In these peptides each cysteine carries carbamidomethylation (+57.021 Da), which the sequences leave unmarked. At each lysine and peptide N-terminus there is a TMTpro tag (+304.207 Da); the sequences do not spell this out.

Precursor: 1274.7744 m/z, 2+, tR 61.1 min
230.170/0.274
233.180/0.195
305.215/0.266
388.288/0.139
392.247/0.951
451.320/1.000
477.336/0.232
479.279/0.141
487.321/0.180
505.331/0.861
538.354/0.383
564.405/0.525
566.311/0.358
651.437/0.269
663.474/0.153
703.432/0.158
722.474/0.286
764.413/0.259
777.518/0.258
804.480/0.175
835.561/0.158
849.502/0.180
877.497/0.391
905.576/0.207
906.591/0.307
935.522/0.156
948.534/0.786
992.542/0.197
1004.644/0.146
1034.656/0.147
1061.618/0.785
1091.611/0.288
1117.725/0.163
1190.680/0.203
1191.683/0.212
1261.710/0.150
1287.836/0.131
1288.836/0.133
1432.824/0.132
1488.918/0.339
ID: SLPTTMGVVAGILVQNVLK, probability 0.99
Calculated mass: 2547.5319 Da; Mass error: +0.9 ppm; Matched intensity: 55%; Bond coverage: 16 of 18; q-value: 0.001; Protein's organism: Homo sapiens; Specificity: one end was not made by the enzyme; Order taken from the database: P3-T4, G11-I12
Peak labels: whole tag 305.215 | b1 392.247 | y1 451.320 | a2 477.336 | b2-H2O 487.321 | b2 505.331 | y2 564.405 | y3 663.474 | b4 703.432 | y4 777.518 | b5 804.480 | y5 905.576 | b6 935.522 | b7 992.542 | y6 1004.644 | b8 1091.611 | y7 1117.725 | b9 1190.680 | b9 isotope 1191.683 | b10 1261.710 | y9 1287.836 | y9 isotope 1288.836

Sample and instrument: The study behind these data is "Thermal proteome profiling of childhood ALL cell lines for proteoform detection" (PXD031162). The sample was obtained from Homo sapiens. Sample conditions: material: cells; health: childhood B cell precursor acute lymphoblastic leukemia; extract: soluble protein after heat treatment; fraction: 56. Proteins were subjected to digestion with trypsin. MS/MS on Q Exactive HF, fragmentation by HCD.